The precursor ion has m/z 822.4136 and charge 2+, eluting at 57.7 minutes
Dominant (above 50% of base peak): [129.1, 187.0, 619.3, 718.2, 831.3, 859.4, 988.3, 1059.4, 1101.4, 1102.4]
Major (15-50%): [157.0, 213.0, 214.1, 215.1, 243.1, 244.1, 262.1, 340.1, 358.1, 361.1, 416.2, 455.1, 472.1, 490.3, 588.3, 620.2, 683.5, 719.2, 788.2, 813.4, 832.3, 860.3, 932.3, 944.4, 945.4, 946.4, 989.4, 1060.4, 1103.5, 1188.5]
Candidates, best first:
1. GVGENQDIIVEEVDK: firm, 99%
Modified residues: none | Formula: C69H114N18O28 | Calculated monoisotopic mass: 1642.8050 Da | Precursor error: +4.7 ppm | Bonds covered: 10 of 14 | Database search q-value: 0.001 | Source protein: Uncharacterized protein (A0A913WYP6) | Observed mass: 1642.813 Da | Order taken from the database: G1-V2, E4-Q6, D14-K15
Fragment matches:
129.1 → a2 or y1-H2O
157.0 → b2
214.1 → b3
262.1 → y2
361.1 → y3
416.2 → y7^2
472.1 → y4-H2O
490.3 → y4
619.3 → y5
620.2 → y5 13C
718.2 → y6
719.2 → y6 13C
813.4 → p-H2O^2
831.3 → y7
832.3 → y7 13C
944.4 → y8
945.4 → y8 13C
1059.4 → y9
1060.4 → y9 13C

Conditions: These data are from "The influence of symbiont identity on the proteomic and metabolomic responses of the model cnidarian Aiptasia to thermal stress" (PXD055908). The analysed material came from Exaiptasia diaphana. Sample conditions: material: host tissue fraction (symbionts removed). The enzyme used for digestion was trypsin. How were the spectra acquired? On Orbitrap Fusion Lumos, using HCD. Fragment m/z values are accurate only to about 0.5.